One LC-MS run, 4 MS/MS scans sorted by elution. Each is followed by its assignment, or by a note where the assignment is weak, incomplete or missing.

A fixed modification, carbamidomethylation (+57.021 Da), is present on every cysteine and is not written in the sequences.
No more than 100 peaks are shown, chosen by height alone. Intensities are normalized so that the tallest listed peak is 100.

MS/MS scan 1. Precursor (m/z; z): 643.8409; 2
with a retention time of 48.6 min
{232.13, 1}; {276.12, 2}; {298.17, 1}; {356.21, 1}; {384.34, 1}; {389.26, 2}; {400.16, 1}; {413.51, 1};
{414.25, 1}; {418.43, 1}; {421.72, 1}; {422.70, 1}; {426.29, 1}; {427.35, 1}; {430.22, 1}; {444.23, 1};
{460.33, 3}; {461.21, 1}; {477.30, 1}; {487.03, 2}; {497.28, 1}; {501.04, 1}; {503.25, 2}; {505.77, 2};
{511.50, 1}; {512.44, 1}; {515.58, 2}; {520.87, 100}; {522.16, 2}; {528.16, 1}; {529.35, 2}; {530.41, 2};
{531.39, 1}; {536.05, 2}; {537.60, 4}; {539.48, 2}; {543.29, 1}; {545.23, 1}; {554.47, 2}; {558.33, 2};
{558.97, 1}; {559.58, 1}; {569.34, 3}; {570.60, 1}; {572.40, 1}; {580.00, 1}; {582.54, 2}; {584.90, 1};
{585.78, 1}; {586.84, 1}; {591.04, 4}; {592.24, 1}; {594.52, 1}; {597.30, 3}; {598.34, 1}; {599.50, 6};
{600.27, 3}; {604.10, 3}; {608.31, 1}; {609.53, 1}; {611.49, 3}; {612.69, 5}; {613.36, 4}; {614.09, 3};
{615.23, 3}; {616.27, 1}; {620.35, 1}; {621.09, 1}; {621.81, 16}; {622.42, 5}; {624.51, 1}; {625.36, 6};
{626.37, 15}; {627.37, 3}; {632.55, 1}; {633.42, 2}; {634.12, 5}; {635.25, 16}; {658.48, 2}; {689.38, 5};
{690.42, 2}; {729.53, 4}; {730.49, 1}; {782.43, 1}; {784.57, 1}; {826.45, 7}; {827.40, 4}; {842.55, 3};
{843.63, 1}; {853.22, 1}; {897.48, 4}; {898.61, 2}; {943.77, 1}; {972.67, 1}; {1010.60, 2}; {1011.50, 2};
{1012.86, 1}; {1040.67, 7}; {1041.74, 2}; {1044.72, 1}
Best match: not identified

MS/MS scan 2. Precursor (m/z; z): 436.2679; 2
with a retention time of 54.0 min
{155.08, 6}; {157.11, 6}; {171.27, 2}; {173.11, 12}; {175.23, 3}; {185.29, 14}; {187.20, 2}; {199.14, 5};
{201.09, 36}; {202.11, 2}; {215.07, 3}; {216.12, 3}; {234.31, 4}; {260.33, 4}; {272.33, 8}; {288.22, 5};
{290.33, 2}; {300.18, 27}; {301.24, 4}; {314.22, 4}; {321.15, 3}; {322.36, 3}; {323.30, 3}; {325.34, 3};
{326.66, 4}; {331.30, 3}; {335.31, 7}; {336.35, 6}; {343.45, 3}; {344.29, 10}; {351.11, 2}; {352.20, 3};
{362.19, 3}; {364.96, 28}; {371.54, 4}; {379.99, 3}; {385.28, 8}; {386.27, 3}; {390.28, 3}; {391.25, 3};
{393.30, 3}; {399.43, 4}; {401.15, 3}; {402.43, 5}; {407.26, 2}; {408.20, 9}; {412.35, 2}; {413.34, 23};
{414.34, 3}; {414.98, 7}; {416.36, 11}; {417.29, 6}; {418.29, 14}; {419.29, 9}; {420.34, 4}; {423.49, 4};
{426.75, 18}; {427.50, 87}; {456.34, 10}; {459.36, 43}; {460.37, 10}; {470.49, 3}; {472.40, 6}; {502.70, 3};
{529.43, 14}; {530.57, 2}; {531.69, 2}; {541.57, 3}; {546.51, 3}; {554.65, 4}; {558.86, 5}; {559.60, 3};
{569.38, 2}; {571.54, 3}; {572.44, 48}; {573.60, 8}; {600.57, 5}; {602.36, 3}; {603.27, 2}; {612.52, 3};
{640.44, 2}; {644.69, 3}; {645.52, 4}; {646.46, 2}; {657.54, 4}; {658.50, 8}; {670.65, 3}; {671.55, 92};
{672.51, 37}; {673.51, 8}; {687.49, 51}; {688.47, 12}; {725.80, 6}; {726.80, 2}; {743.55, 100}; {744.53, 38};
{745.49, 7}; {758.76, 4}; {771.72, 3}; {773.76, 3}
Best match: AEVLGAALK
ID confidence: fairly high
Close rivals: none close
Molecular formula: C39H70N10O12; Intensity explained: 43%; Protein's organism: Myxococcus xanthus
Peak assignments: 173.11 a2, 201.09 b2, 260.33 y2, 272.33 a3, 300.18 b3, 314.22 y3-17, 331.30 y3, 385.28 y4-17 or a4, 413.34 b4, 414.34 b4 M+1, 427.50 precursor-18^2, 459.36 y5, 460.37 y5 M+1, 572.44 y6, 573.60 y6 M+1, 671.55 y7, 672.51 y7 M+1

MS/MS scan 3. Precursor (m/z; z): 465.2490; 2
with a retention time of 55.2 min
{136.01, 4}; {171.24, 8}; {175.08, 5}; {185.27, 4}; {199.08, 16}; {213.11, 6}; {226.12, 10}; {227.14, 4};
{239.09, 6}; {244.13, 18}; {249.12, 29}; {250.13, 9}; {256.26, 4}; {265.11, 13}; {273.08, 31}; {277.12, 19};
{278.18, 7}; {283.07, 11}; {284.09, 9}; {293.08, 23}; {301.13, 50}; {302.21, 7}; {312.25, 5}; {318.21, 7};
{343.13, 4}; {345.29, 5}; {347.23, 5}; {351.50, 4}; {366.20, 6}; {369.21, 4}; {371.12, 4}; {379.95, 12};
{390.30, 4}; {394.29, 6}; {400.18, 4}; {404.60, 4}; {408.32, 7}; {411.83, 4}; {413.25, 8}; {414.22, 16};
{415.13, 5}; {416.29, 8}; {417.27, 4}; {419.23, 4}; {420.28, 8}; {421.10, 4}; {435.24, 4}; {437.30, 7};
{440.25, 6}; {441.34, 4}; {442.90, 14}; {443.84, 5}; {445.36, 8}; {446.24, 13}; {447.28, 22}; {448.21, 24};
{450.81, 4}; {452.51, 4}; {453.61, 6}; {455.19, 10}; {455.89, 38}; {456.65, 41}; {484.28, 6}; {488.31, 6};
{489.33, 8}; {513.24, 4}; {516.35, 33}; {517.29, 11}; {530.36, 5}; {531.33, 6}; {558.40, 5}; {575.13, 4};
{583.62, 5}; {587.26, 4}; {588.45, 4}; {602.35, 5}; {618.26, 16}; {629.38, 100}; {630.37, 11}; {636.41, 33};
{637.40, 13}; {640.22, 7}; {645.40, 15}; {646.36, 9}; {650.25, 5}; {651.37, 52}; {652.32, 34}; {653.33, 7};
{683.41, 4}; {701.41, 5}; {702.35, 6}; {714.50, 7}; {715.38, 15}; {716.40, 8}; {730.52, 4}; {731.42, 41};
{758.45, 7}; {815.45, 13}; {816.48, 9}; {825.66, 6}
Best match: NWITNGPK
ID confidence: low
Close rivals: none close
Peak assignments: 226.12 y2-18, 244.13 y2, 273.08 a2, 283.07 b2-18, 301.13 b2 or y3, 414.22 b3, 415.13 b3 M+1, 456.65 precursor-18^2, 516.35 y5, 517.29 y5 M+1, 629.38 y6, 630.37 y6 M+1, 815.45 y7, 816.48 y7 M+1

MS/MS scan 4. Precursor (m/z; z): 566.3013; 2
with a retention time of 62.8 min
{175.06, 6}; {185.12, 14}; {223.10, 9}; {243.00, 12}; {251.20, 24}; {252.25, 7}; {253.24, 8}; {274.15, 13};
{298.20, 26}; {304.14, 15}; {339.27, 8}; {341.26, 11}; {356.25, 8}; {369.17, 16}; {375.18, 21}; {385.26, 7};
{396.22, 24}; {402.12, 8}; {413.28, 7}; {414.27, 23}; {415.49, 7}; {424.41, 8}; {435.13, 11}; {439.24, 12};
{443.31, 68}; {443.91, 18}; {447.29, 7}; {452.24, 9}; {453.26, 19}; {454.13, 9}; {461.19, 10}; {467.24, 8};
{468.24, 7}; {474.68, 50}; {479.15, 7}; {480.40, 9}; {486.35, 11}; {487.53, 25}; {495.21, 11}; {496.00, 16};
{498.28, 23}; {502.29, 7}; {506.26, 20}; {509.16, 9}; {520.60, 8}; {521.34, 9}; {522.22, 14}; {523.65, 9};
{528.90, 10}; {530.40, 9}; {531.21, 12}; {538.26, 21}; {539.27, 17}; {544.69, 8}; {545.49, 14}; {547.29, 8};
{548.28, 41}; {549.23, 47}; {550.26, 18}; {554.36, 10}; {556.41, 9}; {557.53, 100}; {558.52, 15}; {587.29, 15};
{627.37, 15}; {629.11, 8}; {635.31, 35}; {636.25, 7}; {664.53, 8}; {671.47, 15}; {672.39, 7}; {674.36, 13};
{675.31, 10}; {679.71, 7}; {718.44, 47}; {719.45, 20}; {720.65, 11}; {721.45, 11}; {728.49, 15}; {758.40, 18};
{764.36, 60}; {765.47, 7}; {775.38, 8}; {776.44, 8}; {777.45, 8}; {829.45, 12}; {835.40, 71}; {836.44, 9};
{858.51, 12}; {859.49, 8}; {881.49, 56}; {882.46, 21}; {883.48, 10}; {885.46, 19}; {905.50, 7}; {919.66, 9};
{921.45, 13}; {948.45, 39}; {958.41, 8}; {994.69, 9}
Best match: HLYPFAEVR
ID confidence: medium
Close rivals: none close
Peak assignments: 175.06 y1, 223.10 a2, 251.20 b2, 274.15 y2, 385.26 y3-18, 396.22 b3-18, 414.27 b3, 557.53 precursor-18^2, 718.44 y6, 719.45 y6 M+1, 858.51 b7, 859.49 b7 M+1, 881.49 y7, 882.46 y7 M+1, 994.69 y8

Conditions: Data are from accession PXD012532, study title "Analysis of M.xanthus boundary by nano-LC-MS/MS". The sample material stems from Myxococcus xanthus DK 1622. Experimental condition: strain: DK1622; material: colony cells from interaction zone; medium: CTT agar (1.5%); pairing: wild type with wild type (non-boundary); genotype: wild type. The peptides come from proteins digested with trypsin. Spectra from LTQ Orbitrap Velos, fragmentation method CID. Expect fragment mass errors of up to 0.5 m/z.